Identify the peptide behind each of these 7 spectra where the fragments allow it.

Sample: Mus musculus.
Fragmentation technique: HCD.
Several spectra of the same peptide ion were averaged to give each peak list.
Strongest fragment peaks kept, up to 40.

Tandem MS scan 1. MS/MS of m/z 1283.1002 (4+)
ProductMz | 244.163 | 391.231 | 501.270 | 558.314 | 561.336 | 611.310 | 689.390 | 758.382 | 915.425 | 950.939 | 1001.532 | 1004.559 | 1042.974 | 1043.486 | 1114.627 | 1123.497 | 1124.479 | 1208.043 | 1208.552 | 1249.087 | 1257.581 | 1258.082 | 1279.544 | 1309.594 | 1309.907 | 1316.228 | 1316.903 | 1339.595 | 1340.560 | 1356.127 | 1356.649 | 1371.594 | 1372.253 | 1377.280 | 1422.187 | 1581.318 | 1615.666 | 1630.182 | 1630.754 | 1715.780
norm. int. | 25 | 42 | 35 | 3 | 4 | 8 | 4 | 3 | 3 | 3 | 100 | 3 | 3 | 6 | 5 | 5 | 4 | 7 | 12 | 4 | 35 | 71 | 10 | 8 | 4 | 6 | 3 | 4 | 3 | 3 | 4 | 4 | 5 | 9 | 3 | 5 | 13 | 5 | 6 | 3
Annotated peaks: 244.16: y2 | 391.23: y3 | 501.27: y9++ | 561.34: y5 | 611.31: int. PSQQGI | 689.39: y6 | 1001.53: y9 | 1042.97: b21++ | 1043.49: b21++ isotope | 1114.63: y10 | 1208.04: b24++ | 1208.55: b24++ isotope | 1249.09: b25-NH3++ | 1257.58: b25++ | 1258.08: b25++ isotope | 1715.78: b17
Possible identities:
1. IVNGEADAMTLDGGHAYIAGQC[Carbamidomethyl]GLVPVMAEYYESSNC[Carbamidomethyl]AIPSQQGIFPK - 0.60
2. none of these - 0.40

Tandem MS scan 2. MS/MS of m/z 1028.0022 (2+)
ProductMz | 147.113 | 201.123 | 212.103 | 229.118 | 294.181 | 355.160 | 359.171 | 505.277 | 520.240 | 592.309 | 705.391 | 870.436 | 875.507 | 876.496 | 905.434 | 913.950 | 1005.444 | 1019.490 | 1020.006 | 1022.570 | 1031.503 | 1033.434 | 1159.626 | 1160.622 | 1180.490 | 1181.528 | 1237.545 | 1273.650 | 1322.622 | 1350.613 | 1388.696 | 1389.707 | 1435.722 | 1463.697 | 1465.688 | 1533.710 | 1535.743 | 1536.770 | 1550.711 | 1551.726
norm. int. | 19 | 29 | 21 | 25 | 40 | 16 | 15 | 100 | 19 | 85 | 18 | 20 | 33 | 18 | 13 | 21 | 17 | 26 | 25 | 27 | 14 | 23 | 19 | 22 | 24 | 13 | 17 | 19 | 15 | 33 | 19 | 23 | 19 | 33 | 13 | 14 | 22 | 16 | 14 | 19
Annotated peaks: 147.11: y1 | 201.12: a2 | 212.10: int. PN | 229.12: b2 | 294.18: y2 | 355.16: b4-H2O | 359.17: int. PNF | 505.28: y4 | 520.24: b5 | 592.31: y5 | 705.39: y6 | 870.44: y15++ | 875.51: y8 | 876.50: y8 isotope | 905.43: y16-NH3++ | 913.95: y16++ | 1005.44: a9 | 1019.49: parent-NH3++ | 1020.01: parent-NH3++ isotope | 1022.57: y9 | 1033.43: b9 | 1159.63: y10 | 1160.62: y10 isotope | 1180.49: b10 | 1237.55: b11 | 1273.65: y11 | 1322.62: a12 | 1350.61: b12 | 1388.70: y12 | 1389.71: y12 isotope | 1463.70: b13 | 1533.71: b14-NH3 | 1535.74: y13 | 1536.77: y13 isotope | 1550.71: b14 | 1551.73: b14 isotope
Possible identities:
1. DLSGFFDNHFGLISPNFK - 0.99
Mods: none
Organism: Mus musculus

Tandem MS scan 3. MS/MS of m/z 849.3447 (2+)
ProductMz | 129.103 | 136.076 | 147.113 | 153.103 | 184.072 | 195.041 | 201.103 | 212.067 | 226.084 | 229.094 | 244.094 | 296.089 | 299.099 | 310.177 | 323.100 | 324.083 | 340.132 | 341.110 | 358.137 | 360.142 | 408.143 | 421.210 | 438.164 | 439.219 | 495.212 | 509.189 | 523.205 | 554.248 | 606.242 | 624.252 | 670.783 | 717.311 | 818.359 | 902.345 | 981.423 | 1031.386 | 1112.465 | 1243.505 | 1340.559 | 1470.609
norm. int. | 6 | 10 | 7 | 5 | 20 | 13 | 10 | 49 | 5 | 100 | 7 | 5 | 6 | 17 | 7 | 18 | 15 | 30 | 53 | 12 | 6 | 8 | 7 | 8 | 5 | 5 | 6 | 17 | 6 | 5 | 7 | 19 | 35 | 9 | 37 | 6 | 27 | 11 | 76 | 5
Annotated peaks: 129.10: y1-H2O | 136.08: immonium Y | 147.11: y1 | 212.07: b2-NH3 | 226.08: int. NE-H2O | 229.09: b2 | 244.09: int. NE | 310.18: y2 | 341.11: b3-NH3 | 358.14: b3 | 360.14: int. PMM | 408.14: int. YDE | 421.21: y3-H2O | 438.16: b4-NH3 | 439.22: y3 | 509.19: int. TYDE | 523.21: int. PMMY | 554.25: y4 | 624.25: int. PMMYT | 670.78: y10++ | 717.31: y5 | 818.36: y6 | 981.42: y7 | 1112.47: y8 | 1243.51: y9 | 1340.56: y10
Possible identities:
1. NNEPMMYTYDEYK - 0.99
Mods: none
Organism: Mus musculus

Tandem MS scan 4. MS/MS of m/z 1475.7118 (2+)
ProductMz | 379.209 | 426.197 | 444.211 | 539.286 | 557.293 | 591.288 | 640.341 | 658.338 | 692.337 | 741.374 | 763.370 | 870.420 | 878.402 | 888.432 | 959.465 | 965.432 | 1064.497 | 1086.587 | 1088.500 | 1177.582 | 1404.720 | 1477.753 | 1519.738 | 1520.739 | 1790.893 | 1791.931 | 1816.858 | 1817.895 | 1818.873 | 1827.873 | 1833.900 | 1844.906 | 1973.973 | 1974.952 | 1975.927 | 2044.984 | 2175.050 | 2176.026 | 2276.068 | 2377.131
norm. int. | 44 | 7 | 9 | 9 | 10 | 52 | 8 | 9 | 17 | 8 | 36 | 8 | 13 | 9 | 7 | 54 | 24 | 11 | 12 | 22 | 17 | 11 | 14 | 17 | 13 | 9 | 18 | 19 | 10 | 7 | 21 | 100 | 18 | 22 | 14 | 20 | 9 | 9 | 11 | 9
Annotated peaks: 379.21: y3 | 557.29: b6-H2O | 591.29: y5 | 658.34: b7-H2O | 692.34: y6 | 763.37: y7 | 878.40: y8 | 888.43: b9-H2O | 959.47: b10-H2O | 965.43: y9 | 1064.50: y10 | 1088.50: b11-H2O | 1177.58: y11 | 1404.72: y13 | 1519.74: y14 | 1520.74: y14 isotope | 1827.87: y17-NH3 | 1844.91: y17 | 2044.98: y19
Possible identities:
1. TISTTATTEAEPEVDNLLVSDATPDGFR - 0.90
Mods: none

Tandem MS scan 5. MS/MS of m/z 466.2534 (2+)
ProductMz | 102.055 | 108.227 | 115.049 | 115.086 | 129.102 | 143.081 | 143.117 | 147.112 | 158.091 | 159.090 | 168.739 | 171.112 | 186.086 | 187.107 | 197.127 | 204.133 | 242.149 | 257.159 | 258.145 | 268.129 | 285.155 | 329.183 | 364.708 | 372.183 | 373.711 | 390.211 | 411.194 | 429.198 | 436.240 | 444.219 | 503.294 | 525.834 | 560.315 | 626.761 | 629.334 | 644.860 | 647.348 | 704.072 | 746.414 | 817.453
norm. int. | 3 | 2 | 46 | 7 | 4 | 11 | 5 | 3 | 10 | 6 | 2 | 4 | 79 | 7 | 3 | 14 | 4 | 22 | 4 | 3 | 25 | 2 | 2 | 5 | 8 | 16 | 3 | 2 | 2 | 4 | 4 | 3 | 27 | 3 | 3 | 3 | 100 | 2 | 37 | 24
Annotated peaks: 129.10: y1-H2O | 143.12: int. AV-CO | 147.11: y1 | 158.09: a2 | 159.09: immonium W | 171.11: int. AV | 186.09: b2 | 187.11: int. VS | 257.16: a3 | 258.15: y2-NH3 | 268.13: b3-NH3 | 285.16: b3 | 364.71: y6-H2O++ | 372.18: b4 | 373.71: y6++ | 444.22: int. AVSW | 560.32: y4 | 629.33: y5-H2O | 647.35: y5 | 746.41: y6 | 817.45: y7
Possible identities:
1. NAVSWVQK - 0.99
Mods: none
Organism: Mus musculus

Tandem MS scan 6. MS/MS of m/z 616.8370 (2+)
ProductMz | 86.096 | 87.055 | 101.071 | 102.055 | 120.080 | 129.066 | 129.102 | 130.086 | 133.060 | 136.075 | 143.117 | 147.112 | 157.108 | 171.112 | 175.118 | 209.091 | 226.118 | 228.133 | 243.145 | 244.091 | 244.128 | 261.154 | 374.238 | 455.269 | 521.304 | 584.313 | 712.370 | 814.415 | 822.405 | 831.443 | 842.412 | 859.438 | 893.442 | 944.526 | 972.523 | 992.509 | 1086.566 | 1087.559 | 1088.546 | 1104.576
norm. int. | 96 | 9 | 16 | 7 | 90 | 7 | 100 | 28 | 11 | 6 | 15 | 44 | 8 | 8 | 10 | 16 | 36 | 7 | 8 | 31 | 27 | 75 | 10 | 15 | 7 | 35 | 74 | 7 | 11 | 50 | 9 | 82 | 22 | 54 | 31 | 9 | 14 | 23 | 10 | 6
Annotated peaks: 86.10: immonium L/I | 87.06: immonium N | 101.07: immonium Q | 102.06: immonium E | 120.08: immonium F | 129.10: y1-H2O | 130.09: y1-NH3 | 143.12: int. GL-CO | 147.11: y1 | 171.11: int. GL | 228.13: int. IN | 243.15: y2-H2O | 244.13: y2-NH3 | 261.15: y2 | 374.24: y3 | 455.27: b4 | 521.30: y4 | 584.31: b5 | 712.37: b6 | 831.44: a7 | 842.41: b7-NH3 | 859.44: b7 | 944.53: a8 | 972.52: b8 | 1086.57: b9
Possible identities:
1. RQGLEQFINK - 0.85
2. none of these - 0.15
Mods: none

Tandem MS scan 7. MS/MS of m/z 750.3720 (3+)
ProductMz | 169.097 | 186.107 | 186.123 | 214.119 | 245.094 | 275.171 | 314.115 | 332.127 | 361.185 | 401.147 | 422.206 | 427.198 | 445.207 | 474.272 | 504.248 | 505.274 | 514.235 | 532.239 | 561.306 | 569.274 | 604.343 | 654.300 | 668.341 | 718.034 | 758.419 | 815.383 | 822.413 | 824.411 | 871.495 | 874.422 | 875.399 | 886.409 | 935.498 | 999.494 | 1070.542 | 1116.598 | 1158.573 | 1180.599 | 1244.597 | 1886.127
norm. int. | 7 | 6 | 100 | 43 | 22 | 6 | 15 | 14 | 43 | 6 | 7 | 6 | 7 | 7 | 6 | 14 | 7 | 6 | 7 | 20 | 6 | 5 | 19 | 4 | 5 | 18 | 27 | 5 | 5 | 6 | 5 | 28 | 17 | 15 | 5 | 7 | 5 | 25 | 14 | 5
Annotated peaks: 186.12: a2 | 214.12: b2 | 245.09: int. PM[Oxidation] | 275.17: y3 | 314.12: int. SPM[Oxidation]-H2O | 332.13: int. SPM[Oxidation] | 361.19: b3 | 422.21: y4 | 445.21: int. LSPM[Oxidation] | 474.27: b4 | 505.27: y5-CH4SO | 532.24: int. PM[Oxidation]SIS | 561.31: b5 | 569.27: y5 | 604.34: y6-CH4SO | 668.34: y6 | 815.38: y7 | 822.41: y8-CH4SO | 874.42: b8-H2O | 875.40: b8-NH3 | 886.41: y8 | 935.50: y9-CH4SO | 999.49: y9 | 1070.54: y10 | 1180.60: y12-CH4SO | 1244.60: y12
Possible identities:
1. NVFLSPM[Oxidation]SISSALAM[Oxidation]VFM[Oxidation]GAK - 0.99
Mods: oxidation on M7, oxidation on M15 and oxidation on M18
Organism: Mus musculus